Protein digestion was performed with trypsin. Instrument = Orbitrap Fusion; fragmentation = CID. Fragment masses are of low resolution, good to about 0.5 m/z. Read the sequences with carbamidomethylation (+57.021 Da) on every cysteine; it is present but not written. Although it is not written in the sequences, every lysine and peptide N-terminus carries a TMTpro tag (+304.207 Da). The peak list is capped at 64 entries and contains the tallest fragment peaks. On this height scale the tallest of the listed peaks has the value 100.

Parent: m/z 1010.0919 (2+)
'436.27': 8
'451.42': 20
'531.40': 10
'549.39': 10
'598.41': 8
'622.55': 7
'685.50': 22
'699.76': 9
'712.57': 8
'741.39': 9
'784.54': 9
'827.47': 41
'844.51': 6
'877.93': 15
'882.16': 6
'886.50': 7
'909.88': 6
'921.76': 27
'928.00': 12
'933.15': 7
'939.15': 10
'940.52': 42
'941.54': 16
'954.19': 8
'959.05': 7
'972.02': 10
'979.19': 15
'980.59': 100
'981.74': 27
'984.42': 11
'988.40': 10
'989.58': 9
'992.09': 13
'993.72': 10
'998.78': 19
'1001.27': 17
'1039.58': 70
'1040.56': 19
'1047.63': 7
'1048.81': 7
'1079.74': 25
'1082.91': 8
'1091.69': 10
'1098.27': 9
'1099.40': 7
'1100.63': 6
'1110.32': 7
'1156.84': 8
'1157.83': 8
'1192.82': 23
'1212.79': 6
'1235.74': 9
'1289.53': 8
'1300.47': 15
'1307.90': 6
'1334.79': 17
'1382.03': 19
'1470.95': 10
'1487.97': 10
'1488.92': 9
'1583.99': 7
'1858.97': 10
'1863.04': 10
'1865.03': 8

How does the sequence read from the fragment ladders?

The precursor ion (m/z 1010.0919, charge 2+) has a neutral mass of 2018.169 Da.

y ladder, read from the C-terminal end, beginning with water plus a proton (19.018):
y1 451.42: +432.40 = K(+304.21)
y2 598.41: +146.99 = F
y3 685.50: +87.09 = S
y4 784.54: +99.04 = V
y6 980.59: +196.05 = a gap that could be P + V
y7 1079.74: +99.15 = V
y8 1192.82: +113.08 = L/I
y9 1307.90: +115.08 = D
y10 1470.95: +163.05 = Y
y11 1583.99: +113.04 = L/I
Remaining mass between the last y ion and MH+: 435.19 = M with the terminal +304.21

Reading from the N-terminal end, the b series starts at a proton (1.007):
b1 436.27: +435.26 = M with the terminal +304.21
b2 549.39: +113.12 = L/I
b3 712.57: +163.18 = Y
b4 827.47: +114.90 = D
b5 940.52: +113.05 = L/I
b6 1039.58: +99.06 = V
b8 1235.74: +196.16 = a gap that could be P + V
b9 1334.79: +99.05 = V
Spacing between the final b ion and MH+ minus water: 666.38 = a gap that this step does not resolve

Reading, N- to C-terminus: MLYDLV(196.16 Da)VSFK (unresolved stretches are given as masses). L = Leu or Ile.

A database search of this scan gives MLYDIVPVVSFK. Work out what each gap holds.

196.16: PV, 196.121 by calculation
The peptide's calculated mass is 2018.177 Da.

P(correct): 99%
Fragment assignments:
b1: 436.27
y1: 451.42
b2-18: 531.40
b2: 549.39
y2: 598.41
y3: 685.50
b3: 712.57
y4: 784.54
b4: 827.47
b5: 940.52
b5 isotope: 941.54
y6: 980.59
y6 isotope: 981.74
precursor-18^2+: 1001.27
b6: 1039.58
b6 isotope: 1040.56
y7: 1079.74
y8: 1192.82
b8: 1235.74
y9: 1307.90
b9: 1334.79
y10: 1470.95
y11: 1583.99